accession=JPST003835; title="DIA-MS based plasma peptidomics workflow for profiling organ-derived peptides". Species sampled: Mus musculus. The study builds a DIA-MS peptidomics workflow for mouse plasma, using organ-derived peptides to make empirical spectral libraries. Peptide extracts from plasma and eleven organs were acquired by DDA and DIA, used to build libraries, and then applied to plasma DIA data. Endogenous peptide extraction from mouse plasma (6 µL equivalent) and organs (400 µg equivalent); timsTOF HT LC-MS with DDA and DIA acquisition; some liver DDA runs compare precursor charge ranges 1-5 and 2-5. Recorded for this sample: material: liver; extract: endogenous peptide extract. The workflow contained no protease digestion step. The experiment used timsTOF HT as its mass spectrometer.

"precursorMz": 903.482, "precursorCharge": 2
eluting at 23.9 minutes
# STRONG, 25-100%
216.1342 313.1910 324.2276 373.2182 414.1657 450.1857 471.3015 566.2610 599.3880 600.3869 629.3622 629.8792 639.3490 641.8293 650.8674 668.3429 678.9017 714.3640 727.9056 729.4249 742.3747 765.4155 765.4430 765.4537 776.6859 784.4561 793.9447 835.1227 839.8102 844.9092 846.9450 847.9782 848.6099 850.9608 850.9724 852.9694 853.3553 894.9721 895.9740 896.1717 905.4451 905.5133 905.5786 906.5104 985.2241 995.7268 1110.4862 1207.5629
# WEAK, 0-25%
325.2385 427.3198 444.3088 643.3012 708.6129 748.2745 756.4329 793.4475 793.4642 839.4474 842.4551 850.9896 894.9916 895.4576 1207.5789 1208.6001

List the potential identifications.
LPLFKPSASTSKVTAGDS (99%)

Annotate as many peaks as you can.
599.3880: b5
729.4249: b14^2
471.3015: b4
678.9017: b13^2
850.9608: b17^2
793.9447: b16^2 isotope
629.3622: b12^2
324.2276: b3
846.9450: y17^2
668.3429: y14^2
894.9721: parent-NH3^2
450.1857: y5
765.4537: b7-H2O
784.4561: b16-H2O^2
1207.5789: y13
842.4551: b17-NH3^2
756.4329: b15-NH3^2
793.4475: b16^2

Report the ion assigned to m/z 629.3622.
The identity of the m/z 629.3622 peak is b12^2: the first 12 residues (LPLFKPSASTSK), charge 2+.

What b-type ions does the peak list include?
b3, b4, b5, b12, b13, b14, b16 and b17.

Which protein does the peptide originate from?
Electrogenic aspartate/glutamate antiporter SLC25A13, mitochondrial (Slc25a13, Q9QXX4), residues 659 to 676.

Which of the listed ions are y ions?
y5, y13, y14 and y17.